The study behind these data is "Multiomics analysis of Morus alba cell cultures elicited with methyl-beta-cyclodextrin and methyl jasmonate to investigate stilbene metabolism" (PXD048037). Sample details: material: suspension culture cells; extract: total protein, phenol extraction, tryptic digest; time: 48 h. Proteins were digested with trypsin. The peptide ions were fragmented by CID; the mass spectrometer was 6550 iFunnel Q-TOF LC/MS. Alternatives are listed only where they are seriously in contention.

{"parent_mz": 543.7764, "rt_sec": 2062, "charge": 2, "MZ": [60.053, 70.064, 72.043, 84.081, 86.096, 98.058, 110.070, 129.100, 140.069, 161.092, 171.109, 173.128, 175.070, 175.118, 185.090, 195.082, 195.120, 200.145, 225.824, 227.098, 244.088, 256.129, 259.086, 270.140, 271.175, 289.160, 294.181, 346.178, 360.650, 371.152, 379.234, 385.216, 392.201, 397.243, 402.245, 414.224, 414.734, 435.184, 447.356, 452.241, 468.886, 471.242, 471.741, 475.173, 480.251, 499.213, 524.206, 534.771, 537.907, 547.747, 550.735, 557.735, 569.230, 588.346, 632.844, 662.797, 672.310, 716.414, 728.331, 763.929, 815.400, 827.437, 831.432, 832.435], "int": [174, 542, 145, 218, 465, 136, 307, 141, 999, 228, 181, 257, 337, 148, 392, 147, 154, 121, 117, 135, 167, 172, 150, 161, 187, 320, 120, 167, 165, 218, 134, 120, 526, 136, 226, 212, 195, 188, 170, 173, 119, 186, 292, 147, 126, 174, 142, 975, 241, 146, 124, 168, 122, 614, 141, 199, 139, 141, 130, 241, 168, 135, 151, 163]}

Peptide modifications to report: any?
Modified: yes (formylation on the N-terminus).

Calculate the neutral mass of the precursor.
A neutral mass of 1085.538 Da follows from (m/z − 1.00728) × 2.

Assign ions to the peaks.
175.118: y1
289.160: y2
402.245: y3
588.346: y5
716.414: y6
831.432: y7
480.251: y9++
185.090: b2
256.129: b3
371.152: b4
499.213: b5
385.216: y3-NH3
471.242: y9-H2O++
471.741: y9-NH3++
569.230: b6-NH3
534.771: parent-H2O++
86.096: imm L/I

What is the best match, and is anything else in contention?
(fo)-VGADQSVINR, 90%

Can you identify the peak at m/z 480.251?
Ion y9++ is the peak at m/z 480.251: the last 9 residues (GADQSVINR), charge 2+.

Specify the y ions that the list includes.
y1, y2, y3, y5, y6, y7 and y9.

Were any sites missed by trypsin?
Zero missed sites.